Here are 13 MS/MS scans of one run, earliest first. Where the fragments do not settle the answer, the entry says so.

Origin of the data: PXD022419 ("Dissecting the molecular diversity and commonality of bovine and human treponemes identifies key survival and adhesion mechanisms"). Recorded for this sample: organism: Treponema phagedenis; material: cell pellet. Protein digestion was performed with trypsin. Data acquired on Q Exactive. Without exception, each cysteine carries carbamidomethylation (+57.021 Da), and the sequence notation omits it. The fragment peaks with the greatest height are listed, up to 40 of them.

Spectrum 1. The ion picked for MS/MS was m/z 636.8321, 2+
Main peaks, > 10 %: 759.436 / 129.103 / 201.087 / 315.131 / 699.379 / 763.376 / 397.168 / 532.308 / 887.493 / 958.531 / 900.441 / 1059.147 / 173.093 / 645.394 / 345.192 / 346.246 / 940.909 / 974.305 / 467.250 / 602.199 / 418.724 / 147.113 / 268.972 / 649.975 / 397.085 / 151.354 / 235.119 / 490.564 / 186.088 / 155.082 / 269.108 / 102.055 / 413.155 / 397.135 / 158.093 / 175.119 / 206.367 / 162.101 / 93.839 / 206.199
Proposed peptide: AENAQNLADAKK (confidence 0.99)
Peak annotations: 759.436 [y7], 129.103 [y1-H2O], 201.087 [b2], 315.131 [b3], 532.308 [y5], 887.493 [y8], 958.531 [y9], 173.093 [a2], 645.394 [y6], 346.246 [y3], 147.113 [y1], 102.055 [immonium E]

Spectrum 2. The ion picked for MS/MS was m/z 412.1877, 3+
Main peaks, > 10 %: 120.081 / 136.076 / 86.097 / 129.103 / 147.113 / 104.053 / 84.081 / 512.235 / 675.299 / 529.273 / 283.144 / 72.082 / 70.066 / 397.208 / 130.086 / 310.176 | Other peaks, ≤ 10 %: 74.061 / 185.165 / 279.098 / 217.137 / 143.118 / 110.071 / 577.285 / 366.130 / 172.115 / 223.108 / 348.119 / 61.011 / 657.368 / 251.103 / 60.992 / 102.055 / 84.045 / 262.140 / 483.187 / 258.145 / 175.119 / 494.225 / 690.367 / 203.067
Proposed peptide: MDTHEITMEK (confidence 0.60)
Peak annotations: 86.097 [immonium L/I], 129.103 [y1-H2O], 147.113 [y1], 104.053 [immonium M], 84.081 [immonium K-NH3], 130.086 [y1-NH3], 74.061 [y1^2+], 110.071 [immonium H], 348.119 [b3], 102.055 [immonium E], 84.045 [immonium E-H2O], 483.187 [DTHE internal], 258.145 [y2-H2O]

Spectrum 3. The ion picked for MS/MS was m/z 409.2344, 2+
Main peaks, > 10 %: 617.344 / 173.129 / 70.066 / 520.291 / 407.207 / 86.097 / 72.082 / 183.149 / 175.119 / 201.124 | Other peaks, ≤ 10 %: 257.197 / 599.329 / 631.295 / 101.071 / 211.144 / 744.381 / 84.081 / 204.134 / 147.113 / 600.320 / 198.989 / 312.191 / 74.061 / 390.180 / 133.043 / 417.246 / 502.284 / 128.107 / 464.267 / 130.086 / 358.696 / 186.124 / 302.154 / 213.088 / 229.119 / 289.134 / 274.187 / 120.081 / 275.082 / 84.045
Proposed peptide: TVPLTMR (confidence 0.95)
Peak annotations: 617.344 [y5], 173.129 [a2], 70.066 [immonium P], 520.291 [y4], 407.207 [y3], 86.097 [immonium L/I], 72.082 [immonium V], 183.149 [PL-CO internal], 175.119 [y1], 201.124 [b2], 599.329 [y5-H2O], 211.144 [PL internal], 600.320 [y5-NH3], 312.191 [PLT internal], 74.061 [a1], 390.180 [y3-NH3], 502.284 [y4-H2O], 289.134 [y2-NH3]

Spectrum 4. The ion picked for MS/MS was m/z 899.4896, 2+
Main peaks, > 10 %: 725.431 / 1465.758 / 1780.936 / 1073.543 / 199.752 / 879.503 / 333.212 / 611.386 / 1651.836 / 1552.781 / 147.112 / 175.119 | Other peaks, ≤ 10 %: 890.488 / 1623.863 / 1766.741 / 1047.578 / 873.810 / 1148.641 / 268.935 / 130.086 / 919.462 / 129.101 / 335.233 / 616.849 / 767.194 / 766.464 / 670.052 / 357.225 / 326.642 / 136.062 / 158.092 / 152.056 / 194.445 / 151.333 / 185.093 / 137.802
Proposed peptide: REVLLNPGPATTTDSVK (confidence 0.99)
Peak annotations: 725.431 [b6], 1465.758 [b14], 1073.543 [y11], 879.503 [b8], 333.212 [y3], 611.386 [b5], 1651.836 [b16], 1552.781 [b15], 147.112 [y1], 890.488 [precursor-H2O^2+], 1623.863 [y16-H2O], 1047.578 [b10], 1148.641 [b11], 130.086 [y1-NH3], 919.462 [y9], 129.101 [y1-H2O], 357.225 [a3]

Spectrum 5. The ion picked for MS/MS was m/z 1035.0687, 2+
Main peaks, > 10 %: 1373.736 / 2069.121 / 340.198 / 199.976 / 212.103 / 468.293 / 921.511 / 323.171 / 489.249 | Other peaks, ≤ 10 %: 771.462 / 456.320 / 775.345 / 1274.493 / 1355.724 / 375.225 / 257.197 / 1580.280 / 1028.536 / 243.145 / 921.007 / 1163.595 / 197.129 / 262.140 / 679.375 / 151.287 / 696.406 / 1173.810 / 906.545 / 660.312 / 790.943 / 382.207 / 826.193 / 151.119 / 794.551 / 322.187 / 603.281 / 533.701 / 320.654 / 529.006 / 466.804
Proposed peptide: VEPNKKPLSSMSPTVVLDK (confidence 0.90)
Peak annotations: 1373.736 [y13], 2069.121 [precursor], 340.198 [PNK internal], 468.293 [PNKK internal], 771.462 [y7], 1355.724 [y13-H2O], 375.225 [y3], 921.007 [y17^2+], 1163.595 [y11], 262.140 [y2], 679.375 [b6-NH3], 696.406 [b6], 906.545 [b8], 603.281 [PLSSMS internal]

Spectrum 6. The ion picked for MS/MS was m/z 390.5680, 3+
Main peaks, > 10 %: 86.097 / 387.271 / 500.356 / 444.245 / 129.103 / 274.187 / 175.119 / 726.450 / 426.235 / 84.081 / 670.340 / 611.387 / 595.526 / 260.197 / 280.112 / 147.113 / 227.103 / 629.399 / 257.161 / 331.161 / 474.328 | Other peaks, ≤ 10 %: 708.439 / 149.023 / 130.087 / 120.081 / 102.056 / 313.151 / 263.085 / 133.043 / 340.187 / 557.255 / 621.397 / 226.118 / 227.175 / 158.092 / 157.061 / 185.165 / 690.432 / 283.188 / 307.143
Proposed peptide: SDKIPELIVR (confidence 0.99)
Peak annotations: 86.097 [immonium L/I], 387.271 [y3], 500.356 [y4], 444.245 [b4], 274.187 [y2], 175.119 [y1], 726.450 [y6], 426.235 [b4-H2O], 84.081 [immonium K-NH3], 670.340 [b6], 611.387 [y5-H2O], 227.103 [PE internal], 629.399 [y5], 257.161 [y2-NH3], 331.161 [b3], 708.439 [y6-H2O], 102.056 [immonium E], 313.151 [b3-H2O], 340.187 [IPE internal], 227.175 [LI internal], 158.092 [y1-NH3]

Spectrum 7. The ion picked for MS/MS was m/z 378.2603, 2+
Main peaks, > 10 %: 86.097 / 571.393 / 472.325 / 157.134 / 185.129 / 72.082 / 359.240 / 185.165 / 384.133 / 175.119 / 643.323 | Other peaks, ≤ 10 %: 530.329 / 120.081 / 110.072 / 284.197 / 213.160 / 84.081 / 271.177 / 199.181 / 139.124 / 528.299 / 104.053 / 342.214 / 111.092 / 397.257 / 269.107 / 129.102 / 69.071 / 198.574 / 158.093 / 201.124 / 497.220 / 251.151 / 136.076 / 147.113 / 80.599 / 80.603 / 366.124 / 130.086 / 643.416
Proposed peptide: ALVLALR (confidence 0.99)
Peak annotations: 86.097 [immonium L/I], 571.393 [y5], 472.325 [y4], 157.134 [a2], 185.129 [b2], 72.082 [immonium V], 359.240 [y3], 185.165 [LV-CO internal], 175.119 [y1], 284.197 [b3], 213.160 [LV internal], 271.177 [y2-NH3], 342.214 [y3-NH3], 158.093 [y1-NH3]

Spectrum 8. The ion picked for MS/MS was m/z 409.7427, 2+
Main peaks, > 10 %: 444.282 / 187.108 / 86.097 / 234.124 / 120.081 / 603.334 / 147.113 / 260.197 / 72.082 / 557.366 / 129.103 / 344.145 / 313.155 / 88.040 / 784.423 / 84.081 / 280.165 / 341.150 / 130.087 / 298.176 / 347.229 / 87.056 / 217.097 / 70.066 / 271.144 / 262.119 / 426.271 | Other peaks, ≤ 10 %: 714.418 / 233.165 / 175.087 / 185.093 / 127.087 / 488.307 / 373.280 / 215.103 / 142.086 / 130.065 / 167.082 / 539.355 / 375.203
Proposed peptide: NFLPSLK (confidence 0.99)
Peak annotations: 444.282 [y4], 86.097 [immonium L/I], 234.124 [a2], 120.081 [immonium F], 147.113 [y1], 260.197 [y2], 557.366 [y5], 129.103 [y1-H2O], 84.081 [immonium K-NH3], 280.165 [LPS-H2O internal], 130.087 [y1-NH3], 298.176 [LPS internal], 347.229 [y3], 87.056 [a1], 70.066 [immonium P], 262.119 [b2], 426.271 [y4-H2O], 185.093 [PS internal], 167.082 [PS-H2O internal], 539.355 [y5-H2O], 375.203 [b3]

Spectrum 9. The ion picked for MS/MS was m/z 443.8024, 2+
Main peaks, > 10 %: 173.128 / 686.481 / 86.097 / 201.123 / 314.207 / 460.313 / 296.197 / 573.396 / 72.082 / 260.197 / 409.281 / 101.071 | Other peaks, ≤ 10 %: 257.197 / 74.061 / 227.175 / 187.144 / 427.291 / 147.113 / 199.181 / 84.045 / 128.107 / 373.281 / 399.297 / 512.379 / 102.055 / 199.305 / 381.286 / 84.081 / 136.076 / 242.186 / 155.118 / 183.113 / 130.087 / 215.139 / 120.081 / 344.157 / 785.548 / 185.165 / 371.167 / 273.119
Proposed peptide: TVLLSLLK (confidence 0.99)
Peak annotations: 173.128 [a2], 686.481 [y6], 86.097 [immonium L/I], 201.123 [b2], 314.207 [b3], 460.313 [y4], 296.197 [b3-H2O], 573.396 [y5], 72.082 [immonium V], 260.197 [y2], 409.281 [b4-H2O], 74.061 [a1], 227.175 [LL internal], 427.291 [b4], 147.113 [y1], 199.181 [LL-CO internal], 373.281 [y3], 399.297 [a4], 84.081 [immonium K-NH3], 242.186 [y2-H2O], 183.113 [b2-H2O], 130.087 [y1-NH3], 785.548 [y7]

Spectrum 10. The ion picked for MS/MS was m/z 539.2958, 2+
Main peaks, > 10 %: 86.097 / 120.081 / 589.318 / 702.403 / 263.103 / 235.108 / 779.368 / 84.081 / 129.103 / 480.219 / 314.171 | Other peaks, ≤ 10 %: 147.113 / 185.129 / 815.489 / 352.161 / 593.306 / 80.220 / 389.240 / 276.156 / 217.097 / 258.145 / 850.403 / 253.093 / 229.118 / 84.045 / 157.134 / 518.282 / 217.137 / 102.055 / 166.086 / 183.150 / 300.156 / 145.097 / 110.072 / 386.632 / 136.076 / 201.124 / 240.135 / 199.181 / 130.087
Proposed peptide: FDILAEIEK (confidence 0.99)
Peak annotations: 86.097 [immonium L/I], 120.081 [immonium F], 589.318 [y5], 702.403 [y6], 263.103 [b2], 235.108 [a2], 84.081 [immonium K-NH3], 129.103 [y1-H2O], 314.171 [LAE internal], 147.113 [y1], 185.129 [LA internal], 815.489 [y7], 389.240 [y3], 276.156 [y2], 258.145 [y2-H2O], 229.118 [DI internal], 84.045 [immonium E-H2O], 157.134 [LA-CO internal], 518.282 [y4], 102.055 [immonium E], 201.124 [DI-CO internal], 130.087 [y1-NH3]

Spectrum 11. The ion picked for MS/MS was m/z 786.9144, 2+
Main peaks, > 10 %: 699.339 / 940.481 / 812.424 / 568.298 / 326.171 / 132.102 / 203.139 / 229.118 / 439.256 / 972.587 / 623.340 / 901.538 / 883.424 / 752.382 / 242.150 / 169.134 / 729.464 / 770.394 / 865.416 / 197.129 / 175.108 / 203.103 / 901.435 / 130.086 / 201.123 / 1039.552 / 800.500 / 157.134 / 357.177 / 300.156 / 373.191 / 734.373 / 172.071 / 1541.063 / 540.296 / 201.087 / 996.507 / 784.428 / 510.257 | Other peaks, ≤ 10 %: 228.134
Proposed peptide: TTPVELEMLQVEAI (confidence 0.90)
Peak annotations: 699.339 [PVELEM internal], 568.298 [PVELE internal], 326.171 [PVE internal], 132.102 [y1], 203.139 [y2], 439.256 [PVEL internal], 623.340 [b6-H2O], 883.424 [b8-H2O], 752.382 [b7-H2O], 770.394 [b7], 175.108 [a2], 203.103 [b2], 901.435 [b8], 357.177 [QVE internal], 300.156 [b3], 373.191 [MLQ internal], 996.507 [b9-H2O], 510.257 [b5-H2O]

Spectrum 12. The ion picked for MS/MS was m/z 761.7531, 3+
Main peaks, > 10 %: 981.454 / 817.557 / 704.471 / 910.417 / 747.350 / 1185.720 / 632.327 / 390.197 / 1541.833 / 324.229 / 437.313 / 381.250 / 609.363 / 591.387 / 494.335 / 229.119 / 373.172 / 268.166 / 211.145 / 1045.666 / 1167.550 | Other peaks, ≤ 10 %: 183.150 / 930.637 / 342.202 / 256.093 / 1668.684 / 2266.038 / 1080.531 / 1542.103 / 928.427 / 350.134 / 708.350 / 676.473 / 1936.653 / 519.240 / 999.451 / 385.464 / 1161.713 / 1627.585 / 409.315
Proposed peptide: LPILPGIIIDASVAYDLENEK (confidence 0.99)
Peak annotations: 981.454 [y8], 817.557 [b8], 704.471 [b7], 910.417 [y7], 747.350 [y6], 1185.720 [b12-H2O], 632.327 [y5], 390.197 [y3], 324.229 [b3], 437.313 [b4], 381.250 [ILPG internal], 609.363 [PGIIID internal], 591.387 [b6], 494.335 [PGIII internal], 229.119 [ID internal], 373.172 [y3-NH3], 268.166 [LPG internal], 211.145 [b2], 1045.666 [b10], 1167.550 [y10], 183.150 [a2], 930.637 [b9], 342.202 [IID internal], 1080.531 [y9], 350.134 [AYD internal], 676.473 [a7], 519.240 [y4], 409.315 [a4]

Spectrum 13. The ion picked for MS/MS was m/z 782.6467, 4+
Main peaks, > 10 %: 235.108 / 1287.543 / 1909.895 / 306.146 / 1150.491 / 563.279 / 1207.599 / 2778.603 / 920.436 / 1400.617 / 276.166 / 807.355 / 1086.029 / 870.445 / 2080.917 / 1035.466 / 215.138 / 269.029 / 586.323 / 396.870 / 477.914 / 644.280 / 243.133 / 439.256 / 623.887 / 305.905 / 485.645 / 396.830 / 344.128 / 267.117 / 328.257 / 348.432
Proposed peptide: AYALTPVIEFIHTASLIHDDIEDSAETR (confidence 0.90)
Peak annotations: 235.108 [b2], 1287.543 [y11], 1909.895 [y17], 306.146 [b3], 1150.491 [y10], 563.279 [y5], 920.436 [y8], 1400.617 [y12], 276.166 [y2], 807.355 [y7], 1035.466 [y9], 215.138 [LT internal], 586.323 [PVIEF internal], 644.280 [y11^2+], 243.133 [IE internal], 439.256 [PVIE internal]